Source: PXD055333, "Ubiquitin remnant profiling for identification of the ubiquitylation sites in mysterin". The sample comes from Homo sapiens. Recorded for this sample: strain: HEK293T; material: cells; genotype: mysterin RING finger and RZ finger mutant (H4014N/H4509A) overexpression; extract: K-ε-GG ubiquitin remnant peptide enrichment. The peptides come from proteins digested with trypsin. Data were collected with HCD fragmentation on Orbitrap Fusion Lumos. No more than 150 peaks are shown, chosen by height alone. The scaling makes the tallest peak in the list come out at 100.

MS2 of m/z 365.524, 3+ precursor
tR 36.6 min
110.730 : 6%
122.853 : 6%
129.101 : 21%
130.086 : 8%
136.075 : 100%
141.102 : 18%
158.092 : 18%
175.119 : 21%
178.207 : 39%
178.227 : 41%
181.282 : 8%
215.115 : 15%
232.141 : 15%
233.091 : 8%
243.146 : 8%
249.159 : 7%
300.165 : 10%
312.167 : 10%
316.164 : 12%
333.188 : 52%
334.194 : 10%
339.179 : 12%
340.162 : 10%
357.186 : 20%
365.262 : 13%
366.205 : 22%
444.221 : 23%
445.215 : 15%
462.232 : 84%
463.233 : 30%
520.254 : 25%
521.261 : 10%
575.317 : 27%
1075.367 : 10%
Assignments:
m/z 175.12: y1 +R
m/z 232.14: y2 +G
m/z 333.19: y3 +T
m/z 462.23: y4 +E
m/z 575.32: y5 +L
m/z 357.19: b2 +K(gg)N
m/z 520.25: b3 +Y
m/z 158.09: y1-NH3
m/z 215.12: y2-NH3
m/z 316.16: y3-NH3
m/z 444.22: y4-H2O
m/z 339.18: b2-H2O
m/z 340.16: b2-NH3
m/z 136.08: immonium Y
m/z 334.19: y3 iso1
m/z 463.23: y4 iso1
m/z 521.26: b3 iso1
Call: K(gg)NYLETGR
Confidence: 99%
Other candidates: -
Elemental formula: C46H75N15O16
Theoretical neutral mass: 1093.5516 Da
Cleavages seen: 6 of 7
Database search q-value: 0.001
Source protein: Adenosine 3'-phospho 5'-phosphosulfate transporter 1 (SLC35B2, Q8TB61)
Location: 63-70
Stretches of unproven order: K1-N2